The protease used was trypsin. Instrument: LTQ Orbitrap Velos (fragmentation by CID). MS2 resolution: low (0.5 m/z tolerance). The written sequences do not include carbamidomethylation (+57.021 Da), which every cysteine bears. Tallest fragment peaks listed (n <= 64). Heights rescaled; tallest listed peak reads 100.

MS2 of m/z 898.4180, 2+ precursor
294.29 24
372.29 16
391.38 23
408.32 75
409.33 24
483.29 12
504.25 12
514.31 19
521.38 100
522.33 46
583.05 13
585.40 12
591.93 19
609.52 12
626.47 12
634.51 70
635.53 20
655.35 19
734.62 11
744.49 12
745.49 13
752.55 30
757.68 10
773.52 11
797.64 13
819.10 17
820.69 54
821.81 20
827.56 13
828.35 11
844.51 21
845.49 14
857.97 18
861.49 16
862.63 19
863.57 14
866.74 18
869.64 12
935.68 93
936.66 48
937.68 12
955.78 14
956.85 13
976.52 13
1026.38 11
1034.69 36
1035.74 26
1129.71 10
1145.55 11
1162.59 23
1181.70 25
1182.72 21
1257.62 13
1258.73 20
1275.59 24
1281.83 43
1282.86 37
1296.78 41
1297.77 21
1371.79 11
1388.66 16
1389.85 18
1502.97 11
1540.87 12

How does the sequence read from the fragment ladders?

From precursor m/z 898.4180 and charge 2+, the neutral mass comes to 1794.821 Da.

y ions: C-terminus first, starting mass water plus a proton (19.018):
y2 294.29: +275.27 = a gap that could be C(+57.02) + D, or F + K/Q, or K/Q + M(+15.99)
y3 408.32: +114.03 = N
y4 521.38: +113.06 = L/I
y5 634.51: +113.13 = L/I
y6 820.69: +186.18 = W
y7 935.68: +114.99 = D
y8 1034.69: +99.01 = V
y9 1181.70: +147.01 = maybe F, or M(+15.99)
y10 1296.78: +115.08 = D
Between the last y ion and the whole peptide (MH+): 499.05 = a gap, left open

Starting from a proton (1.007), the b series reads from the N-terminus:
b? 372.29: +371.28 = a gap, left open
b? 861.49: +489.20 = a gap, left open
b? 976.52: +115.03 = D
b? 1162.59: +186.07 = W
b? 1275.59: +113.00 = L/I
b? 1388.66: +113.07 = L/I
The whole peptide (MH+ - H2O) lies 389.16 above the last b ion, matching a gap, left open

Between the cleavages of b 372.29 and y 1296.78, by the precursor mass: 127.77 = K/Q

Combined: (371.28 Da)(K/Q)D(147.01 Da)VDWLLN(275.27 Da). These steps give only the mass of each gap. L is written for L/I.

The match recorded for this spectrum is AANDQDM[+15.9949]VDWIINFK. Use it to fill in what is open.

371.28: AAND, 371.144 by calculation
147.01: M[+15.9949], 147.035 by calculation
275.27: FK, 275.163 by calculation
Calculated mass 1794.825 Da; observed 1794.821 Da.

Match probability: 99%
What each peak is: 294.29 (y2), 372.29 (b4), 391.38 (y3-NH3), 408.32 (y3), 409.33 (y3 iso1), 483.29 (b5-NH3), 521.38 (y4), 522.33 (y4 iso1), 634.51 (y5), 635.53 (y5 iso1), 820.69 (y6), 821.81 (y6 iso1), 827.56 (y13^2+), 844.51 (b8-NH3), 845.49 (b8-NH3 iso1), 861.49 (b8), 935.68 (y7), 936.66 (y7 iso1), 976.52 (b9), 1034.69 (y8), 1035.74 (y8 iso1), 1145.55 (b10-NH3), 1162.59 (b10), 1181.70 (y9), 1182.72 (y9 iso1), 1257.62 (b11-H2O), 1275.59 (b11), 1296.78 (y10), 1297.77 (y10 iso1), 1371.79 (b12-NH3), 1388.66 (b12)